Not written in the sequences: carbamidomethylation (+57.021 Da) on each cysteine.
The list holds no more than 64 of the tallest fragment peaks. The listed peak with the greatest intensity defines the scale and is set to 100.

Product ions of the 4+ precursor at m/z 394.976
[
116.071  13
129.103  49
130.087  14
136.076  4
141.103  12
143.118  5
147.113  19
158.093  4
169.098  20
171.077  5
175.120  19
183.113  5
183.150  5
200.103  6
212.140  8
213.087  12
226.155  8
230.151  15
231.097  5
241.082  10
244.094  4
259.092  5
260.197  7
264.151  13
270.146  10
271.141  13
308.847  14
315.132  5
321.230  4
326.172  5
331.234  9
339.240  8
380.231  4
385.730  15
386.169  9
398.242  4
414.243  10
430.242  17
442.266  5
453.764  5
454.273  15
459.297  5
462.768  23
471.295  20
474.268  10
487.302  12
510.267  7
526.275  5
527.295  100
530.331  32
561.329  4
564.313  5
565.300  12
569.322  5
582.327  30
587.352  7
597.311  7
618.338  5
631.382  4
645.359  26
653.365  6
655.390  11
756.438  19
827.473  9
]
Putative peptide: KPIDQAPATKPPSAR
Reliability: 0.99
Close rivals: none close
Modified residues: none; Theoretical neutral mass: 1575.8733 Da; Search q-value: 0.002; Protein: Ribosomal protein YmL11, mitochondrial (FUG_LOCUS55406, A0A2H3FNG9); Location: 49-63; Protein's organism: Gibberella zeae; Measured neutral mass: 1575.875 Da
Assigned peaks:
[
116.071  13 <unassigned>
129.103  49 <unassigned>
130.087  14 <unassigned>
136.076  4 <unassigned>
141.103  12 <internal AP-CO>
143.118  5 <unassigned>
147.113  19 <unassigned>
158.093  4 <y1-NH3>
169.098  20 <internal AP>
171.077  5 <unassigned>
175.120  19 <y1>
183.113  5 <unassigned>
183.150  5 <unassigned>
200.103  6 <internal QA>
212.140  8 <internal TK-H2O>
213.087  12 <unassigned>
226.155  8 <b2>
230.151  15 <internal TK>
231.097  5 <unassigned>
241.082  10 <unassigned>
244.094  4 <internal DQ>
259.092  5 <unassigned>
260.197  7 <unassigned>
264.151  13 <y5²⁺>
270.146  10 <internal PAT>
271.141  13 <unassigned>
308.847  14 <y9³⁺>
315.132  5 <internal DQA>
321.230  4 <b3-H2O>
326.172  5 <internal PID>
331.234  9 <unassigned>
339.240  8 <b3>
380.231  4 <unassigned>
385.730  15 <unassigned>
386.169  9 <unassigned>
398.242  4 <internal PATK>
414.243  10 <y8²⁺>
430.242  17 <y4>
442.266  5 <unassigned>
453.764  5 <y9-H2O²⁺>
454.273  15 <unassigned>
459.297  5 <unassigned>
462.768  23 <y9²⁺>
471.295  20 <unassigned>
474.268  10 <unassigned>
487.302  12 <unassigned>
510.267  7 <y5-NH3>
526.275  5 <unassigned>
527.295  100 <y5>
530.331  32 <unassigned>
561.329  4 <unassigned>
564.313  5 <b5-H2O>
565.300  12 <b5-NH3>
569.322  5 <unassigned>
582.327  30 <b5>
587.352  7 <unassigned>
597.311  7 <unassigned>
618.338  5 <unassigned>
631.382  4 <unassigned>
645.359  26 <unassigned>
653.365  6 <b6>
655.390  11 <y6>
756.438  19 <y7>
827.473  9 <y8>
]

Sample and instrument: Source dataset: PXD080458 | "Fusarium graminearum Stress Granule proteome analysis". Biological source: Fusarium graminearum. enzyme=trypsin. The spectra were recorded on Q Exactive.